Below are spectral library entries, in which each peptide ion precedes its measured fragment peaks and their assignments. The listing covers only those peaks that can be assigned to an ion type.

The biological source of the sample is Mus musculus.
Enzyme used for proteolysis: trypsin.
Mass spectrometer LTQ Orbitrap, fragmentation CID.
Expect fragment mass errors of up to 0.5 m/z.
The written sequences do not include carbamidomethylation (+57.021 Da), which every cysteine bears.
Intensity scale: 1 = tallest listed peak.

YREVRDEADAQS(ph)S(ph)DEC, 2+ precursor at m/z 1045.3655
704.52[0.02] <b5>
819.40[0.03] <b6>
820.29[0.01] <b6+i>
858.13[0.02] <y7-H3PO4>
859.20[0.01] <y7-H3PO4+i>
907.48[0.06] <b15-H3PO4²⁺>
938.20[0.04] <y7-H2O>
947.42[0.59] <b15-H2O²⁺>
956.29[0.14] <y7>
996.45[1.00] <precursor-H3PO4²⁺>
1019.67[0.03] <b8>
1134.47[0.10] <b9>
1135.61[0.01] <b9+i>
1288.52[0.03] <y11-H3PO4>
Confidence: very high

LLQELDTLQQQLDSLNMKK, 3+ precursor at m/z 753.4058
227.18[0.02] <b2>
258.17[0.02] <y2-NH3>
355.24[0.05] <b3>
538.71[0.02] <y9²⁺>
597.31[0.02] <b5>
666.93[0.19] <y11²⁺>
678.25[0.60] <y17³⁺>
720.64[0.22] <y6>
721.51[0.03] <y6+i>
723.51[0.06] <y12²⁺>
774.15[0.17] <y13²⁺>
817.39[0.02] <y7-H2O>
822.64[0.13] <y14-H2O²⁺>
831.30[0.42] <y14²⁺>
888.18[0.51] <y15²⁺>
952.46[0.34] <y16²⁺>
1016.70[1.00] <y17²⁺>
1072.96[0.12] <y18²⁺>
Confidence: very high